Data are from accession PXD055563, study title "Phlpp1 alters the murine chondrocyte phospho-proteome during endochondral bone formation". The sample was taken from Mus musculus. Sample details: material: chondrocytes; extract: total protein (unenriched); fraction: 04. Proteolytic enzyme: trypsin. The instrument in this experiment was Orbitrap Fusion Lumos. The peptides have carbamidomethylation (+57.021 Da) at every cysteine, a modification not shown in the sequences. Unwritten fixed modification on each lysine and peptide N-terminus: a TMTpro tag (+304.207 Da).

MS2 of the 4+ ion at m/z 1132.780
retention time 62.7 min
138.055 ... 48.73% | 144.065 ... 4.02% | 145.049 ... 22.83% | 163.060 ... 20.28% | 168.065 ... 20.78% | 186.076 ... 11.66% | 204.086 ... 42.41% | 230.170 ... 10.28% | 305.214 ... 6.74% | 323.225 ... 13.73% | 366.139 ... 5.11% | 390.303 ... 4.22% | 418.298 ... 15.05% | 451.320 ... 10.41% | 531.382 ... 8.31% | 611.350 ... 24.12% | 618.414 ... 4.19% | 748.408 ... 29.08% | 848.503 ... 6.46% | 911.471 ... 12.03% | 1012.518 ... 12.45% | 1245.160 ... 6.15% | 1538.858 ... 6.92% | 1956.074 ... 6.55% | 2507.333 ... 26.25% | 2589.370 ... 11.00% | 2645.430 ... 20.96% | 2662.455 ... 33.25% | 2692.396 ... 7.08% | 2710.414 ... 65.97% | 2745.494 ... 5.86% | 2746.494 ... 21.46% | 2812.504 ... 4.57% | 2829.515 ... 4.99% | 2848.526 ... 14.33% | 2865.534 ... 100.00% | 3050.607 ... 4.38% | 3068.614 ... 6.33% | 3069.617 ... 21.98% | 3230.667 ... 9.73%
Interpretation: no peptide assigned
Measured neutral mass: 4527.091 Da